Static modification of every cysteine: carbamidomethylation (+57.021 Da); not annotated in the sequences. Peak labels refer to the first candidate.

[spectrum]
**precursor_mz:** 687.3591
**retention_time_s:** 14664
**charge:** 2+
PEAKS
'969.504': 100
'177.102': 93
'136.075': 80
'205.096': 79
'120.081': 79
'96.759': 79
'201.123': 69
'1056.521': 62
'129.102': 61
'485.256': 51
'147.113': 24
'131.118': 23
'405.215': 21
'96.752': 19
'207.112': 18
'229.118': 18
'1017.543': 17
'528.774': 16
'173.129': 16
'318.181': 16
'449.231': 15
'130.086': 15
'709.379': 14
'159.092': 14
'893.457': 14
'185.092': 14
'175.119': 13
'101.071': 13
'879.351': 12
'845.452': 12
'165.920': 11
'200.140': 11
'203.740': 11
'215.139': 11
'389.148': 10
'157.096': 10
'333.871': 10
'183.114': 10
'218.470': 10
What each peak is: [(147.113, "y1"), (449.231, "y4"), (709.379, "y6"), (969.504, "y8"), (485.256, "y8^2"), (1056.521, "y9"), (528.774, "y9^2"), (205.096, "b2"), (318.181, "b3"), (405.215, "b4"), (129.102, "y1-18"), (130.086, "y1-17"), (177.102, "a2"), (157.096, "int SP-28"), (173.129, "int IS-28"), (183.114, "int IS-18"), (185.092, "int SP"), (201.123, "int IS"), (120.081, "imm F"), (136.075, "imm Y")]
Suggested sequence: GFISPYFINTSK
Conf.: 99%
Calculated mass: 1372.7027 Da; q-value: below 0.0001; Protein match: Heat shock protein 60 (TRIADDRAFT_54071, B3RR11); Order taken from the database: G1-F2, P5-Y6, F7-I8, N9-S11

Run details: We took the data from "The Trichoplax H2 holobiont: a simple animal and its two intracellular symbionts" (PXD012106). Sample: Trichoplax sp. H2. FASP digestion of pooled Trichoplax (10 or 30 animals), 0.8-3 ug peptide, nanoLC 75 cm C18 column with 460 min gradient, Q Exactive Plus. Recorded for this sample: material: whole animals. For digestion, trypsin was used. The data were collected using HCD fragmentation.